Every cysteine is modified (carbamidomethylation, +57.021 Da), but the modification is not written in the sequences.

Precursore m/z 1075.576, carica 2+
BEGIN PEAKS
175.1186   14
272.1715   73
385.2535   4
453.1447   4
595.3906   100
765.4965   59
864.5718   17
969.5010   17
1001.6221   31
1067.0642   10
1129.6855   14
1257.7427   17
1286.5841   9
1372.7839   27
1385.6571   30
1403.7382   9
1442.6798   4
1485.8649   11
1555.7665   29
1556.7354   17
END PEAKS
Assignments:
175.1186 y1
272.1715 y2
385.2535 y3
453.1447 int(CEY)
595.3906 y5
765.4965 y7
864.5718 y8
969.5010 y16^2+
1001.6221 y9
1067.0642 parent-NH3^2+
1129.6855 y10
1257.7427 y11
1286.5841 b10
1372.7839 y12
1385.6571 b11
1442.6798 b12
1485.8649 y13
1555.7665 b13
Likeliest peptide: VICEYLDQQHVGLPLLPR, 99%
PTMs: only the fixed ones
Elemental formula: C97H156N26O27S
Bonds covered: 13 of 17
From protein: Glutathione S-transferase family protein (PP_0335, Q88QZ9)
Species: Pseudomonas putida

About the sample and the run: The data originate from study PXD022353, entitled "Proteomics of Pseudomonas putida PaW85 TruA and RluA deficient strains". The sample under study is from Pseudomonas putida KT2440. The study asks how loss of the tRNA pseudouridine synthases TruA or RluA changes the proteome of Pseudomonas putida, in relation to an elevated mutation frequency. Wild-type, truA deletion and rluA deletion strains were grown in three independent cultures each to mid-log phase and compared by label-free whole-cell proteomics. Experimental condition: strain: PaW85 (KT2440 isogenic); material: whole cells; genotype: rluA deletion; medium: M9 glucose + casamino acids; time: mid-log phase. Proteins were cut into peptides with trypsin. Run on LTQ Orbitrap XL.